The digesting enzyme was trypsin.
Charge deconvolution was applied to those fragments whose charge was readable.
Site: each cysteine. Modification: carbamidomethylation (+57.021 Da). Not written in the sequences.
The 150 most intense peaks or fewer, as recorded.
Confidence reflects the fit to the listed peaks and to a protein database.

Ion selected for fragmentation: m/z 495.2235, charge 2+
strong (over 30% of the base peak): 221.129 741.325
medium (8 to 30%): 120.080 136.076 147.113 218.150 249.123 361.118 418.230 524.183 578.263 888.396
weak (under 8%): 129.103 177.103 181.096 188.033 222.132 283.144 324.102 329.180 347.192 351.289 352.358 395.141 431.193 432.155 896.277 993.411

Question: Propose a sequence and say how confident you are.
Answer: TFYCAEAK (0.99)

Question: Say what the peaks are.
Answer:
* 147.113 = y1
* 218.150 = y2
* 347.192 = y3
* 418.230 = y4
* 578.263 = y5
* 741.325 = y6
* 888.396 = y7
* 249.123 = b2
* 129.103 = y1-H2O
* 329.180 = y3-H2O
* 221.129 = a2
* 324.102 = YC internal
* 361.118 = CAE internal
* 395.141 = YCA internal
* 432.155 = CAEA internal
* 524.183 = YCAE internal
* 120.080 = imm F
* 136.076 = imm Y
* 222.132 = a2 M+1

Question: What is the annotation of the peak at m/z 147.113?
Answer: Peak m/z 147.113 -> y1: the last residue (K), charge 1+.

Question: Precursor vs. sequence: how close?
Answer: Since the calculated m/z is 495.2235, the error works out to 0.0 ppm.

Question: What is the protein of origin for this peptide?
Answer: Probable RNA 3'-terminal phosphate cyclase-like protein (LOC126912491, A0A9R0F5C0, Spodoptera frugiperda), residues 255 to 262; it is shared, with other genes numbering 2.